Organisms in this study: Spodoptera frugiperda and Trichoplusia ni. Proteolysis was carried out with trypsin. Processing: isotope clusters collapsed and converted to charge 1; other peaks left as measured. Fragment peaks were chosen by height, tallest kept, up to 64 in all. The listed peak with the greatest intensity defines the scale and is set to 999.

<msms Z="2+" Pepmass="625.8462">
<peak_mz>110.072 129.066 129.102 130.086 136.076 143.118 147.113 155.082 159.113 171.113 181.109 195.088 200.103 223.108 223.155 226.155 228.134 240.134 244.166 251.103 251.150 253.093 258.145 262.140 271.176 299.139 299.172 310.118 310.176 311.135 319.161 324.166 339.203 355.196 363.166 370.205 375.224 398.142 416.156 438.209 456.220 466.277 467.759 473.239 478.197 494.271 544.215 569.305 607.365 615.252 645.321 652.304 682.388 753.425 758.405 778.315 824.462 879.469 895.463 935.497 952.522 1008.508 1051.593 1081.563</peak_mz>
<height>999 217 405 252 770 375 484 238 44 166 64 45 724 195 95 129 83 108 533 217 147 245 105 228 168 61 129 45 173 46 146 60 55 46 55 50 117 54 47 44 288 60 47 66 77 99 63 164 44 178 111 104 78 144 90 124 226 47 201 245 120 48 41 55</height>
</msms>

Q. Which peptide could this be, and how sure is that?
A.
1. GAAVQAAILHGDK: very high, 99%

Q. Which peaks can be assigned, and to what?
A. immonium H at 110.072; b3+ at 200.103; y1+ at 147.113; y1-H2O+ at 129.102; internal AV-CO at 143.118; y4+ at 456.220; y1-NH3+ at 130.086; y9-NH3+ at 935.497; y2+ at 262.140; y8+ at 824.462; b2+ at 129.066; a4+ at 271.176; internal AV at 171.113; b7+ at 569.305; internal LH at 251.150; y3+ at 319.161; y7+ at 753.425; b4+ at 299.172; y9+ at 952.522; internal LH-CO at 223.155; internal VQ at 228.134; b8+ at 682.388; y9-H2O++ at 467.759; internal HG at 195.088; y4-H2O+ at 438.209; y10+ at 1051.593